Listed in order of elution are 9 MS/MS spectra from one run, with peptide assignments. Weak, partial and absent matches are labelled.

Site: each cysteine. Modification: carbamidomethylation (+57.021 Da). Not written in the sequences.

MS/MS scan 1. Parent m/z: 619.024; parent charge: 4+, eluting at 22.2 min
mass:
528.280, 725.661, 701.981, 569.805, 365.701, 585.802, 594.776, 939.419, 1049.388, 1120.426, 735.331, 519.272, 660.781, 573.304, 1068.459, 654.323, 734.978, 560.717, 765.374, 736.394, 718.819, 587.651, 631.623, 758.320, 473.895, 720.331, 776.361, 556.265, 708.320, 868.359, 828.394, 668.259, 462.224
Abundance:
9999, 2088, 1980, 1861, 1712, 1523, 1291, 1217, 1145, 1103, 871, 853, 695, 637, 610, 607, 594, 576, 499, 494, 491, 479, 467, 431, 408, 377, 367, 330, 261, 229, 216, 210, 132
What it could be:
  S[+79.9663]LAPDRSDDEHDPLDNTSRPR 65%
  SLAPDRS[+79.9663]DDEHDPLDNTSRPR 25%
Localization is not certain.
Ions assigned, assuming the first:
365.701  y6++
528.280  y9++
585.802  y10++
654.323  y11++
776.361  y13++
828.394  y7-NH3+
519.272  y9-H2O++
939.419  b9-H3PO4+
1068.459  b10-H3PO4+
660.781  b12-H3PO4++

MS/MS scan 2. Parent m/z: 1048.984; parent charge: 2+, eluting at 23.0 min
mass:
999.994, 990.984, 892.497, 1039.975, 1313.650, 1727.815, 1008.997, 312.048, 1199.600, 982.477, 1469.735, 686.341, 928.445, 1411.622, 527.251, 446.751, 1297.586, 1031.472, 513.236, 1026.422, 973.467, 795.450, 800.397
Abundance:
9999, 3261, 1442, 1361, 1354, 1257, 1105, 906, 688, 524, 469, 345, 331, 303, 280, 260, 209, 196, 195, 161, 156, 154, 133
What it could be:
  KGTENGVNGTLTSNVADS[+79.9663]PR 85%
Ions assigned:
1026.422  y9+
1297.586  y12+
1411.622  y13+
686.341  b7+
800.397  b8+
527.251  y5-H3PO4+
928.445  y9-H3PO4+
1199.600  y12-H3PO4+
1313.650  y13-H3PO4+
1469.735  y15-H3PO4+
513.236  b5-NH3+
1727.815  b18-H3PO4+
999.994  parent-H3PO4++
1039.975  parent-H2O++

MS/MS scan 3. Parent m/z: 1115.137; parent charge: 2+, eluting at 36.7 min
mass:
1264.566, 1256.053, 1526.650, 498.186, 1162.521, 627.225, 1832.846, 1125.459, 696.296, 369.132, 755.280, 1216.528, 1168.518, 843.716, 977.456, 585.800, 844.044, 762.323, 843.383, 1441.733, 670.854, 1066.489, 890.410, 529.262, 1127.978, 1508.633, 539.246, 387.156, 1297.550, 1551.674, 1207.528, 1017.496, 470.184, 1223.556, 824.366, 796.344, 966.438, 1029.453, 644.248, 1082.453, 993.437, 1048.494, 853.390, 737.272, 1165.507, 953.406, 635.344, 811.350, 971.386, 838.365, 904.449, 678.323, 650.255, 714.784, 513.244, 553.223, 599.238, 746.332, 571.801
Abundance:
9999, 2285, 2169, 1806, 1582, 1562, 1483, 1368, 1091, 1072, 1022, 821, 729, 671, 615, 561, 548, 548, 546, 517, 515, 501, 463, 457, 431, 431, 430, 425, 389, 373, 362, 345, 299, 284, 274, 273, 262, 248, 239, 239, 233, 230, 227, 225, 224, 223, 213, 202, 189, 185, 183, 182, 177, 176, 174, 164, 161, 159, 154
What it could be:
  [+42.0106]-KLLVLAVLLTVAAADSGIS[+79.9663]PR 40%
  [+42.0106]-KLLVLAVLLTVAAADS[+79.9663]GISPR 15%
Localization is not certain.
Ions assigned, assuming the first:
696.296  y6+
811.350  y7+
953.406  y9+
1207.528  y12-NH3+

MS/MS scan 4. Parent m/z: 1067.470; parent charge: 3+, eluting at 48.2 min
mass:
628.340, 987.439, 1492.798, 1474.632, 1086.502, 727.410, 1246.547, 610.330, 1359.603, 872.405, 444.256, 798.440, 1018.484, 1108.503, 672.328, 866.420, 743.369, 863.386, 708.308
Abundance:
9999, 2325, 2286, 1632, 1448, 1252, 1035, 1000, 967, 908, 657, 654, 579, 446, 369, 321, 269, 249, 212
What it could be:
  GREETVAEDVCIDLTCDS[+79.9663]GSQAVPSPATR 40%
  GREETVAEDVCIDLTCDSGS[+79.9663]QAVPSPATR 30%
  GREETVAEDVCIDLT[+79.9663]CDSGSQAVPSPATR 20%
Localization is not certain.
Ions assigned, assuming the first:
444.256  y4+
628.340  y6+
727.410  y7+
798.440  y8+
672.328  b6+
743.369  b7+
872.405  b8+
987.439  b9+
1086.502  b10+
1246.547  b11+
1359.603  b12+
1474.632  b13+
610.330  y6-H2O+

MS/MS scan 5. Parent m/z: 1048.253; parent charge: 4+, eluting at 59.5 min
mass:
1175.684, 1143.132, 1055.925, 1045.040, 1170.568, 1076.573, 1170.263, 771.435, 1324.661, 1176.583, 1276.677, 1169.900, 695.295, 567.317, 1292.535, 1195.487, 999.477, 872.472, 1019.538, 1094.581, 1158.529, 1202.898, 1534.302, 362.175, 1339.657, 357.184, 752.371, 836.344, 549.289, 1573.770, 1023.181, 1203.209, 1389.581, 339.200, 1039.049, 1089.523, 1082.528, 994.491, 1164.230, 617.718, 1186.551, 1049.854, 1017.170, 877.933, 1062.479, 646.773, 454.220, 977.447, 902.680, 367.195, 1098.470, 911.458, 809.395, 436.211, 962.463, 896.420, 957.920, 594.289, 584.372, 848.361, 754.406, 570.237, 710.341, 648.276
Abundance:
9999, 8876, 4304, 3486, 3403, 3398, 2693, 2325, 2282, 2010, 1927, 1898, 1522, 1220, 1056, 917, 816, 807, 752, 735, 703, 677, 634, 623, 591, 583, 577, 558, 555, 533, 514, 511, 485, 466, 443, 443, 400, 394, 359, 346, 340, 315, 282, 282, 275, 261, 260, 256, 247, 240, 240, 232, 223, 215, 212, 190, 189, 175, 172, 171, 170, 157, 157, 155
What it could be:
  TVSS[+79.9663]PIPYT[+79.9663]PSPSSSRPISPGLSYASHTVGFTPPTSLTR 25%
  TVSSPIPYT[+79.9663]PSPSSSRPIS[+79.9663]PGLSYASHTVGFTPPTSLTR 5%
  TVSSPIPYT[+79.9663]PS[+79.9663]PSSSRPISPGLSYASHTVGFTPPTSLTR 5%
  TVS[+79.9663]SPIPYT[+79.9663]PSPSSSRPISPGLSYASHTVGFTPPTSLTR 5%
Localization is not certain.
Ions assigned, assuming the first:
771.435  y7+
872.472  y8+
1019.538  y9+
1076.573  y10+
1276.677  y12+
911.458  y17++
1045.040  y20++
754.406  y7-NH3+
567.317  b6-H3PO4+

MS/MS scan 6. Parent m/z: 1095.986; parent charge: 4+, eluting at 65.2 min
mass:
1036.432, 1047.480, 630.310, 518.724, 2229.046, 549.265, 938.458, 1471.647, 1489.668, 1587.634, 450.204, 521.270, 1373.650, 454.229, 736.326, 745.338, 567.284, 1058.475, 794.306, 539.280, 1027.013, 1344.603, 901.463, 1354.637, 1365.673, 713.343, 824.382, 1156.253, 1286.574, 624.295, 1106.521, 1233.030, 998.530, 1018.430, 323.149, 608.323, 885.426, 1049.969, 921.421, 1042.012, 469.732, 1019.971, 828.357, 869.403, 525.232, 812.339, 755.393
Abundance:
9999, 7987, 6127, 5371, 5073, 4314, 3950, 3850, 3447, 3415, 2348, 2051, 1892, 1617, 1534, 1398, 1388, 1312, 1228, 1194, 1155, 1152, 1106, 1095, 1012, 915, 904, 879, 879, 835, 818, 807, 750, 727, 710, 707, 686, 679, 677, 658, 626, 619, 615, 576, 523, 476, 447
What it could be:
  FATSLPHFPGCAGPTEDELSLPEGPSVPSS[+79.9663]SLPQT[+79.9663]PEQEK 25%
  FATSLPHFPGCAGPTEDELSLPEGPSVPS[+79.9663]SSLPQT[+79.9663]PEQEK 25%
  FATSLPHFPGCAGPTEDELSLPEGPSVPSSS[+79.9663]LPQT[+79.9663]PEQEK 10%
Localization is not certain.
Ions assigned, assuming the first:
630.310  y5+
1036.432  y8+
518.724  y8++
1587.634  y13+
794.306  y13++
901.463  b8+
1286.574  b12+
1489.668  b29++
713.343  y6-H3PO4+
938.458  y8-H3PO4+
1018.430  y8-H2O+
469.732  y8-H3PO4++
745.338  y13-H3PO4++

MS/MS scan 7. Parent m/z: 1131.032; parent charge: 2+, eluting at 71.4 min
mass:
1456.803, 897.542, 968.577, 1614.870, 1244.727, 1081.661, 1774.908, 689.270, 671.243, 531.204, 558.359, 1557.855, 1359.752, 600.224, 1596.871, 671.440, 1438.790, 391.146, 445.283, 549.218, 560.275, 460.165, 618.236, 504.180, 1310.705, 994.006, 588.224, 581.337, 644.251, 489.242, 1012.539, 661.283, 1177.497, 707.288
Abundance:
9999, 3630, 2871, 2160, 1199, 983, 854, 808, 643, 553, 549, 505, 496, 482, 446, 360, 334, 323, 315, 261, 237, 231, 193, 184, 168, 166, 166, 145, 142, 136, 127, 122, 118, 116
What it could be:
  AS[+79.9663]TFCGTPDYIAPEILQGLK 65%
  AST[+79.9663]FCGTPDYIAPEILQGLK 35%
Localization is not certain.
Ions assigned, assuming the first:
558.359  y5+
671.440  y6+
897.542  y8+
968.577  y9+
1081.661  y10+
1244.727  y11+
1359.752  y12+
1456.803  y13+
1557.855  y14+
1614.870  y15+
1774.908  y16+
1438.790  y13-H2O+
1596.871  y15-H2O+
549.218  b5-H3PO4+
707.288  b7-H3PO4+
560.275  int(PDYIA)

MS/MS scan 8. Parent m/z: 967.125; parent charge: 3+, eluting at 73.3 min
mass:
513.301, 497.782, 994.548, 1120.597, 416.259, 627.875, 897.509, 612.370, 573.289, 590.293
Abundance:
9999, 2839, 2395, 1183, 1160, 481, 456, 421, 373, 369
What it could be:
  VSLLFEDDVDSGGSLFGS[+79.9663]PPTSVPPATK 50%
Ions assigned:
416.259  y4+
513.301  y5+
612.370  y6+
897.509  y9+
994.548  y10+
497.782  y10++
1120.597  y12-H3PO4+

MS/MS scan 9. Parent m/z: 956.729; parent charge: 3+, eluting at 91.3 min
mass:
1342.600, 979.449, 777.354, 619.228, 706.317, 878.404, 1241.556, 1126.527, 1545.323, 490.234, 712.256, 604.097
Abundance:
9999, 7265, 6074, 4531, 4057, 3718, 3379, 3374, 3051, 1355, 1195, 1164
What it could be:
  [+42.0106]-AADS[+79.9663]EPESEVFEITDFTTASEWER 45%
  [+42.0106]-AADSEPES[+79.9663]EVFEITDFTTASEWER 45%
Localization is not certain.
Ions assigned, assuming the first:
490.234  y3+
706.317  y5+
777.354  y6+
878.404  y7+
979.449  y8+
1126.527  y9+
1241.556  y10+
1342.600  y11+

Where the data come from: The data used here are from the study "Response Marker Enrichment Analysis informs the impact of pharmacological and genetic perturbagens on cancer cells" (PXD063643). The sample was sourced from Homo sapiens. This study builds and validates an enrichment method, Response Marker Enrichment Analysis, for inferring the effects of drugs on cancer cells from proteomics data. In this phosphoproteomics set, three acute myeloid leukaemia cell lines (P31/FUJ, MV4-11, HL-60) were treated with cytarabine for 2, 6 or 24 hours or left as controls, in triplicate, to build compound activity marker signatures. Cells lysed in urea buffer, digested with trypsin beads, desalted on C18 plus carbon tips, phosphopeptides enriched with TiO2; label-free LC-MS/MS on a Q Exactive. The sample: strain: P31/FUJ; material: acute myeloid leukaemia cell line cells; health: acute myeloid leukaemia; treatment: cytarabine; dose: 2 µM; time: 2 h; extract: phosphopeptide enrichment (TiO2). Peptides were generated by digestion with trypsin. Spectra from Q Exactive.